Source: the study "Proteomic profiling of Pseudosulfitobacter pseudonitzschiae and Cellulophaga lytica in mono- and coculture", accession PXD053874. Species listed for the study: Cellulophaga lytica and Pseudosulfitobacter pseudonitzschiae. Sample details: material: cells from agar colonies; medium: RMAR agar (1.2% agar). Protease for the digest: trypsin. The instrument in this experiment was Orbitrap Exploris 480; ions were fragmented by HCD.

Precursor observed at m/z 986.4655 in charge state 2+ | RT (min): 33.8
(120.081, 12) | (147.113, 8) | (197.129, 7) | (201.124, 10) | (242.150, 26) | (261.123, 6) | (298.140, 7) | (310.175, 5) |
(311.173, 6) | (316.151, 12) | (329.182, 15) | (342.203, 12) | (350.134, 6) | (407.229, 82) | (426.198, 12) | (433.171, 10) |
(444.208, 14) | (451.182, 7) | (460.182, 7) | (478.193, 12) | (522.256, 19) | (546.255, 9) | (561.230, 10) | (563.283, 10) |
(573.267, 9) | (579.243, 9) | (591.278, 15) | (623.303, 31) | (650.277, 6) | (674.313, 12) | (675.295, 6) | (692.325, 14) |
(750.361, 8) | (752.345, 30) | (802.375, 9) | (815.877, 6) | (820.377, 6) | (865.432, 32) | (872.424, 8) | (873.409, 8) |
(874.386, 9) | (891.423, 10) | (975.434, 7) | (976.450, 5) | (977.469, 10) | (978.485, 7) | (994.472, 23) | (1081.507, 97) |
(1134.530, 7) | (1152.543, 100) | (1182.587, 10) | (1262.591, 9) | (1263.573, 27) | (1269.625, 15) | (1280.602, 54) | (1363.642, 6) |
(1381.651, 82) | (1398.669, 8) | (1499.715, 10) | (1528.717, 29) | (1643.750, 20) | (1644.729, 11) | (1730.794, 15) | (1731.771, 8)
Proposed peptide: GALSDFTQASELETDPYK
Certainty: 99%
PTMs: none
Chemical formula: C86H130N20O33
Theoretical neutral mass: 1970.9109 Da
Precursor error: +2.8 ppm
Matched intensity: 81%
Cleavages seen: 15 of 17
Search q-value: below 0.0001
From protein: TPR domain protein (Celly_0800, F0RCF5)
Position in protein: 319-336
Measured neutral mass: 1970.916 Da
Residues the ladder does not order: G1-L3
Peak identities:
* 147.113 = y1
* 310.175 = y2
* 407.229 = y3
* 522.256 = y4
* 623.303 = y5
* 752.345 = y6
* 865.432 = y7
* 994.472 = y8
* 1081.507 = y9
* 1152.543 = y10
* 1280.602 = y11
* 1381.651 = y12
* 1528.717 = y13
* 1643.750 = y14
* 242.150 = b3
* 329.182 = b4
* 444.208 = b5
* 591.278 = b6
* 692.325 = b7
* 820.377 = b8
* 891.423 = b9
* 1134.530 = y10-H2O
* 1262.591 = y11-H2O
* 1263.573 = y11-NH3
* 1363.642 = y12-H2O
* 311.173 = b4-H2O
* 426.198 = b5-H2O
* 573.267 = b6-H2O
* 674.313 = b7-H2O
* 802.375 = b8-H2O
* 873.409 = b9-H2O
* 1644.729 = b16-H2O
* 563.283 = a6
* 201.124 = int. LS
* 261.123 = int. PY
* 298.140 = int. LSD-H2O
* 316.151 = int. LSD
* 350.134 = int. SDF
* 451.182 = int. SDFT
* 120.081 = F immonium